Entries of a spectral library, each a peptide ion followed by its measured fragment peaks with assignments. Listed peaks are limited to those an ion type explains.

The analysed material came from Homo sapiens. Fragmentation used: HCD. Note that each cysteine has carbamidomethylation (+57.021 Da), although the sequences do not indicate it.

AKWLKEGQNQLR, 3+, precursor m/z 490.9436
m_z 159.091 rel 16.8 annotation immonium W
m_z 175.119 rel 21.9 annotation y1
m_z 183.113 rel 8.5 annotation b2-NH3
m_z 200.139 rel 29.4 annotation b2
m_z 242.186 rel 7.3 annotation internal-LK
m_z 272.175 rel 40.4 annotation internal-WL-CO
m_z 288.203 rel 8.5 annotation y2
m_z 300.169 rel 11.8 annotation internal-WL
m_z 386.217 rel 7.2 annotation b3
m_z 416.262 rel 8.7 annotation y3
m_z 428.265 rel 3.2 annotation internal-KWL
m_z 467.265 rel 14.4 annotation y11(3+)
m_z 467.600 rel 19.5 annotation y11(3+) M+1
m_z 478.251 rel 15.3 annotation y8-NH3(2+)
m_z 485.269 rel 7.3 annotation precursor-NH3(3+)
m_z 486.764 rel 64.8 annotation y8(2+)
m_z 530.303 rel 26.3 annotation y4
m_z 534.797 rel 7.0 annotation y9-NH3(2+)
m_z 543.306 rel 36.4 annotation y9(2+)
m_z 557.306 rel 11.9 annotation internal-WLKE
m_z 627.339 rel 3.1 annotation y10-H2O(2+)
m_z 627.831 rel 16.7 annotation y10-NH3(2+)
m_z 636.345 rel 100.0 annotation y10(2+)
m_z 658.361 rel 6.8 annotation y5
m_z 698.362 rel 3.8 annotation y6-NH3
m_z 700.390 rel 6.5 annotation y11(2+)
m_z 715.382 rel 51.7 annotation y6
m_z 827.405 rel 4.2 annotation y7-NH3
m_z 844.427 rel 77.0 annotation y7
m_z 955.503 rel 3.2 annotation y8-NH3
m_z 972.518 rel 45.0 annotation y8
m_z 1085.603 rel 7.4 annotation y9
Est. probability: 99%

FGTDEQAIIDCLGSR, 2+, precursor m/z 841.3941
m_z 101.071 rel 7.8 annotation immonium Q
m_z 102.055 rel 2.6 annotation immonium E
m_z 120.081 rel 55.8 annotation immonium F
m_z 141.066 rel 5.6 annotation internal-GT-H2O
m_z 158.093 rel 6.2 annotation y1-NH3
m_z 159.077 rel 7.0 annotation internal-GT
m_z 175.119 rel 23.6 annotation y1
m_z 177.102 rel 9.5 annotation a2
m_z 189.088 rel 2.5 annotation internal-TD-CO
m_z 199.072 rel 6.8 annotation internal-TD-H2O
m_z 200.104 rel 2.7 annotation internal-QA
m_z 205.098 rel 29.4 annotation b2
m_z 217.081 rel 17.4 annotation internal-TD
m_z 240.098 rel 9.0 annotation internal-EQ-H2O
m_z 245.077 rel 23.6 annotation internal-DE
m_z 256.093 rel 13.7 annotation internal-GTD-H2O
m_z 258.109 rel 7.4 annotation internal-EQ
m_z 262.151 rel 4.3 annotation y2
m_z 274.103 rel 5.5 annotation internal-GTD
m_z 276.066 rel 2.1 annotation internal-DC
m_z 288.134 rel 7.6 annotation b3-H2O
m_z 302.147 rel 5.7 annotation y3-NH3
m_z 306.144 rel 9.8 annotation b3
m_z 311.135 rel 8.0 annotation internal-EQA-H2O
m_z 313.186 rel 4.5 annotation internal-QAI
m_z 319.173 rel 20.5 annotation y3
m_z 328.114 rel 4.7 annotation internal-TDE-H2O
m_z 329.147 rel 2.4 annotation internal-EQA
m_z 346.127 rel 6.7 annotation internal-TDE
m_z 355.125 rel 5.3 annotation internal-DEQ-H2O
m_z 373.136 rel 11.5 annotation internal-DEQ
m_z 389.149 rel 6.2 annotation internal-IDC
m_z 403.158 rel 13.9 annotation b4-H2O
m_z 421.174 rel 15.4 annotation b4
m_z 432.258 rel 12.8 annotation y4
m_z 444.175 rel 7.8 annotation internal-DEQA
m_z 474.183 rel 2.4 annotation internal-TDEQ
m_z 532.205 rel 10.9 annotation b5-H2O
m_z 550.216 rel 2.1 annotation b5
m_z 575.261 rel 5.4 annotation y5-NH3
m_z 592.287 rel 86.1 annotation y5
m_z 660.264 rel 5.8 annotation b6-H2O
m_z 690.291 rel 2.1 annotation y6-NH3
m_z 707.314 rel 49.2 annotation y6
m_z 731.302 rel 8.4 annotation b7-H2O
m_z 749.312 rel 5.2 annotation b7
m_z 803.377 rel 2.8 annotation y7-NH3
m_z 820.399 rel 100.0 annotation y7
m_z 933.483 rel 68.1 annotation y8
m_z 1004.520 rel 77.2 annotation y9
m_z 1114.565 rel 6.6 annotation y10-H2O
m_z 1115.552 rel 12.0 annotation y10-NH3
m_z 1132.583 rel 25.2 annotation y10
m_z 1243.609 rel 2.7 annotation y11-H2O
m_z 1244.592 rel 2.6 annotation y11-NH3
m_z 1261.628 rel 12.2 annotation y11
m_z 1376.643 rel 4.7 annotation y12
Est. probability: 99%

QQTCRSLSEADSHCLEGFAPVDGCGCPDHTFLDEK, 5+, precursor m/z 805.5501
m_z 101.072 rel 5.9 annotation a1
m_z 110.072 rel 10.9 annotation immonium H
m_z 120.081 rel 77.8 annotation immonium F
m_z 129.103 rel 16.8 annotation y1-H2O
m_z 130.087 rel 8.8 annotation y1-NH3
m_z 133.044 rel 14.2 annotation immonium C(cam)
m_z 147.113 rel 18.9 annotation y1
m_z 169.134 rel 39.1 annotation internal-PV-CO
m_z 197.129 rel 18.2 annotation internal-PV
m_z 240.098 rel 8.2 annotation b2-NH3
m_z 257.124 rel 8.7 annotation b2
m_z 258.146 rel 33.5 annotation y2-H2O
m_z 276.156 rel 55.1 annotation y2
m_z 312.157 rel 29.8 annotation internal-PVD
m_z 391.185 rel 14.6 annotation y3
m_z 445.224 rel 6.4 annotation y7(2+)
m_z 504.266 rel 6.7 annotation y4
m_z 551.269 rel 18.5 annotation y9(2+)
m_z 616.265 rel 100.0 annotation y16(3+)
m_z 634.940 rel 7.6 annotation b16(3+)
m_z 639.941 rel 8.1 annotation y17(3+)
m_z 640.275 rel 14.4 annotation y17(3+) M+1
m_z 651.335 rel 10.3 annotation y5
m_z 653.950 rel 13.0 annotation b17(3+)
m_z 659.793 rel 9.8 annotation y11(2+)
m_z 739.805 rel 9.1 annotation y12(2+)
m_z 741.816 rel 11.2 annotation b13-H2O(2+)
m_z 744.314 rel 7.6 annotation b6-NH3
m_z 752.381 rel 11.3 annotation y6
m_z 768.320 rel 34.8 annotation y13(2+)
m_z 801.951 rel 22.9 annotation precursor-H2O(5+)
m_z 802.143 rel 58.6 annotation precursor-NH3(5+)
m_z 802.344 rel 37.4 annotation precursor-NH3(5+) M+1
m_z 802.542 rel 53.3 annotation precursor-NH3(5+) M+2
m_z 802.741 rel 32.7 annotation precursor-NH3(5+) M+3
m_z 817.331 rel 8.6 annotation y14-NH3(2+)
m_z 822.336 rel 19.5 annotation b14-NH3(2+)
m_z 825.832 rel 72.9 annotation y14(2+)
m_z 857.387 rel 7.2 annotation b7-NH3
m_z 875.368 rel 21.0 annotation y15(2+)
m_z 878.876 rel 13.9 annotation b15-NH3(2+)
m_z 889.440 rel 9.9 annotation y7
m_z 914.885 rel 12.4 annotation y16-H2O(2+)
m_z 916.719 rel 6.0 annotation y24(3+)
m_z 923.894 rel 96.8 annotation y16(2+)
m_z 942.901 rel 10.5 annotation b16-H2O(2+)
m_z 943.395 rel 29.7 annotation b16-NH3(2+)
m_z 951.905 rel 6.2 annotation b16(2+)
m_z 952.406 rel 10.6 annotation b16(2+) M+1
m_z 959.413 rel 20.6 annotation y17(2+)
m_z 971.409 rel 8.6 annotation b17-H2O(2+)
m_z 971.909 rel 56.2 annotation b17-NH3(2+)
m_z 980.420 rel 39.4 annotation b17(2+)
m_z 1044.945 rel 7.4 annotation b18-H2O(2+)
m_z 1045.446 rel 47.2 annotation b18-NH3(2+)
m_z 1053.959 rel 24.1 annotation b18(2+)
m_z 1061.455 rel 13.2 annotation y19(2+)
m_z 1080.465 rel 16.2 annotation b19-H2O(2+)
m_z 1080.964 rel 60.0 annotation b19-NH3(2+)
m_z 1083.497 rel 6.1 annotation y9-H2O
m_z 1089.472 rel 46.4 annotation b19(2+)
m_z 1101.526 rel 35.9 annotation y9
m_z 1259.525 rel 7.6 annotation b11-NH3
m_z 1276.542 rel 5.7 annotation b11
Est. probability: 99%

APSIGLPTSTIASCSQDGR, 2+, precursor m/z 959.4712
m_z 101.071 rel 6.6 annotation immonium Q
m_z 141.102 rel 14.8 annotation a2
m_z 157.096 rel 3.9 annotation internal-PS-CO
m_z 158.092 rel 5.2 annotation y1-NH3
m_z 167.081 rel 10.1 annotation internal-PS-H2O
m_z 169.097 rel 19.2 annotation b2
m_z 173.127 rel 10.6 annotation internal-SI-CO
m_z 175.118 rel 28.8 annotation y1
m_z 181.097 rel 4.0 annotation internal-PT-H2O
m_z 183.112 rel 3.8 annotation internal-SI-H2O
m_z 185.091 rel 20.3 annotation internal-PS
m_z 199.106 rel 6.2 annotation internal-PT
m_z 201.123 rel 9.8 annotation internal-SI
m_z 215.139 rel 3.8 annotation internal-TI
m_z 232.139 rel 43.1 annotation y2
m_z 238.117 rel 20.5 annotation b3-H2O
m_z 240.134 rel 5.4 annotation internal-SIG-H2O
m_z 256.129 rel 21.1 annotation b3
m_z 258.143 rel 12.4 annotation internal-SIG
m_z 280.165 rel 13.0 annotation internal-PSI-H2O
m_z 298.174 rel 10.6 annotation internal-PSI
m_z 341.218 rel 5.0 annotation a4
m_z 351.202 rel 4.6 annotation b4-H2O
m_z 355.196 rel 18.1 annotation internal-PSIG
m_z 369.214 rel 3.4 annotation b4
m_z 387.184 rel 3.4 annotation internal-PTST
m_z 398.240 rel 5.7 annotation a5
m_z 408.225 rel 11.4 annotation b5-H2O
m_z 426.232 rel 12.4 annotation b5
m_z 468.281 rel 10.8 annotation internal-PSIGL
m_z 511.322 rel 30.4 annotation a6
m_z 521.309 rel 5.6 annotation b6-H2O
m_z 539.323 rel 4.0 annotation b6
m_z 809.319 rel 12.3 annotation y7
m_z 880.354 rel 14.9 annotation y8
m_z 993.437 rel 12.2 annotation y9
m_z 1094.505 rel 6.0 annotation y10
m_z 1181.509 rel 14.0 annotation y11
m_z 1282.548 rel 5.6 annotation y12
m_z 1361.604 rel 6.1 annotation y13-H2O
m_z 1362.596 rel 15.9 annotation y13-NH3
m_z 1379.619 rel 100.0 annotation y13
m_z 1549.715 rel 12.4 annotation y15
Est. probability: 98%